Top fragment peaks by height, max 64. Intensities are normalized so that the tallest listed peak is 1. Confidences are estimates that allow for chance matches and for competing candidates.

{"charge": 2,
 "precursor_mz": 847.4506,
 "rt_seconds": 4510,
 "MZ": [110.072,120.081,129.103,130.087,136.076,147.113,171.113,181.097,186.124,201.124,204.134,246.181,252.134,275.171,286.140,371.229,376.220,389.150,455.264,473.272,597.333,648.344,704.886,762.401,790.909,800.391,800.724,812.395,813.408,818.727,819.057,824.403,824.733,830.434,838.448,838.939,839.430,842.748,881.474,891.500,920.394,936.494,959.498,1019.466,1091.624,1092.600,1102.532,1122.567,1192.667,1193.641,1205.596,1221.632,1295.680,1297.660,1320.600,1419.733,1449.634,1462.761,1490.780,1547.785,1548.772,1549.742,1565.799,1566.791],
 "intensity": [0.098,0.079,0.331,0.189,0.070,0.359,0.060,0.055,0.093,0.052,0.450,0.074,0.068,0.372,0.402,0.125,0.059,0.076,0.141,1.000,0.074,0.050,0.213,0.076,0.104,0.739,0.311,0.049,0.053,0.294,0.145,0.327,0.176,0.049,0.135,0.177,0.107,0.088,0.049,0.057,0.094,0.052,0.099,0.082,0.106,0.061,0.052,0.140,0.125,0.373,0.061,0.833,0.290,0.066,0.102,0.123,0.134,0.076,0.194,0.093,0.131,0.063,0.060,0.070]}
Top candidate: LGDICTSLRYVPTAGK, very high, 99%
Mods: none | Calculated mass: 1692.8869 Da | Precursor mass error: -0.1 ppm | Cleavages seen: 14 of 15 | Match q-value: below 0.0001 | Source protein: Synaptotagmin-2 (Syt2, P46097) | Protein positions: 274-289 | Species: Mus musculus
Ion assignments: 473.272 is y5, 1221.632 is b11, 204.134 is y2, 286.140 is b3, 1193.641 is a11, 275.171 is y3, 147.113 is y1, 129.103 is y1-H2O, 1295.680 is y12, 704.886 is y13++, 1490.780 is b14, 130.087 is y1-NH3, 838.939 is precursor-NH3++, 455.264 is y5-H2O, 1122.567 is b10, 838.448 is precursor-H2O++, 1192.667 is y11, 1419.733 is b13, 1091.624 is y10, 790.909 is y15++, 959.498 is b9, 186.124 is y2-H2O, 1547.785 is b15, 762.401 is y14++, 389.150 is internal-GDIC, 136.076 is Imm-Y, 171.113 is b2, 376.220 is y4, 891.500 is y8, 201.124 is internal-SL, 648.344 is y12++

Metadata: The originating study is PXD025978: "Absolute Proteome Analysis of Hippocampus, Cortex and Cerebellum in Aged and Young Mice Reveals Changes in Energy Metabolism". The sample derives from Mus musculus. The sample: strain: C57BL/10J; extract: SDS lysate, MED FASP LysC and trypsin digest. Enzyme used for proteolysis: trypsin. Fragmentation was carried out by HCD, with Q Exactive HF as the instrument.